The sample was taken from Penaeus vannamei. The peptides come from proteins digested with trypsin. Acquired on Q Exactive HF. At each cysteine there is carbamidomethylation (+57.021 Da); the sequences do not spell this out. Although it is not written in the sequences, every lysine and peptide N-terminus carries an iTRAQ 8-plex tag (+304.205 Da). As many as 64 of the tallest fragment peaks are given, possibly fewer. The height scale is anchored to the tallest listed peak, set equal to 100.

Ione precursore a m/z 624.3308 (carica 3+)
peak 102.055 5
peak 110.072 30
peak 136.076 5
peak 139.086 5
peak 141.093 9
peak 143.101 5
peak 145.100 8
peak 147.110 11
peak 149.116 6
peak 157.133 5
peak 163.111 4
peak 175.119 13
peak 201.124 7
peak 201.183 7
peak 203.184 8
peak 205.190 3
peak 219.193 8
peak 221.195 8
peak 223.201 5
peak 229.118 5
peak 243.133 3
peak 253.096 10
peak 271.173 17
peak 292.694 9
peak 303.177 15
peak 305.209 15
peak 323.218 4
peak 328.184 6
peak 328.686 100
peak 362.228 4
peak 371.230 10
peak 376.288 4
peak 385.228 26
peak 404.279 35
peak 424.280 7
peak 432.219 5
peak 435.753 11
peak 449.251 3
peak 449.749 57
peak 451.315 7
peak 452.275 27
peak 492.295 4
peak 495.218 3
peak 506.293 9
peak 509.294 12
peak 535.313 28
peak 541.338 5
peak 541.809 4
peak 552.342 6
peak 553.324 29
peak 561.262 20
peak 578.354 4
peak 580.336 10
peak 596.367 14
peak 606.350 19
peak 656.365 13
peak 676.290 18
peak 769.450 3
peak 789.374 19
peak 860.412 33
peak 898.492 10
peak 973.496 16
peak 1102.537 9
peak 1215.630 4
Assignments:
imm E	102.055
imm H	110.072
y1	175.119
internal DL-CO	201.124
internal DL	229.118
internal LE	243.133
b2++	271.173
y2	303.177
b3++	328.686
a1	376.288
b4++	385.228
b1	404.279
y3	432.219
b5++	449.749
internal HDLE	495.218
b6++	506.293
b2	541.338
b7++	541.809
y4	561.262
b3	656.365
y5	676.290
b4	769.450
y6	789.374
y7	860.412
b5	898.492
y8	973.496
y9	1102.537
y10	1215.630
First choice: VHDLEIALDEEQR
Conf.: almost certain, 99%
Modifications: only the fixed ones
Theoretical neutral mass: 1869.9739 Da
Precursor mass error: -1.8 ppm
Explained intensity: 59%
Backbone bonds with an ion: 12 of 12
Species: Penaeus vannamei